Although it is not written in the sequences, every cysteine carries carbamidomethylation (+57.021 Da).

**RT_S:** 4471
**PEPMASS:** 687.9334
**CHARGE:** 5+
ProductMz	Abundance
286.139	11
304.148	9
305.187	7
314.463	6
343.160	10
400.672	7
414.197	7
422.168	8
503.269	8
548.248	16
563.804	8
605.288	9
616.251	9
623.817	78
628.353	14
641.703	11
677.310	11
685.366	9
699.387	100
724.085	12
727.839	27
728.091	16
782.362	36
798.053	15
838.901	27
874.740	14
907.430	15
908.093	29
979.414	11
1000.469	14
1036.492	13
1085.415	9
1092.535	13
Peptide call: DVQALWTNDHALAWHLSDDFREDPVAWAR selected as M+1
Confidence: highly likely
Formula: C155H220N44O46 | Intensity explained: 64% | Protein match: Sushi domain-containing protein 2 (SUSD2, Q9UGT4) | Residues: 262-290 | Organism: Homo sapiens | Neutral mass: 3434.631 Da (M+1 peak) | Order not shown by the fragments: D1-Q3, L5-W6, T7-D9, H10-A11, L12-A13, S17-D19, F20-D23, P24-V25, A26-R29
Matched peaks: y6 = 699.39, y10 2+ = 623.82, y13 2+ = 782.36, y23 3+ = 908.09, y14 2+ = 838.90, int DFRE = 548.25, y20 3+ = 798.05, y15 2+ = 907.43, y16 2+ = 1000.47, y18 2+ = 1092.54, b3 = 343.16, y15 3+ = 605.29, y4 = 503.27, b4 = 414.20

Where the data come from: organism=Homo sapiens. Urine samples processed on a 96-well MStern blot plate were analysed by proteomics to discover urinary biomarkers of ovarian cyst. Sample conditions: material: urine; method: MStern blot, Q Exactive, 75 min gradient, DDA. The protease here was trypsin. Fragmented by HCD.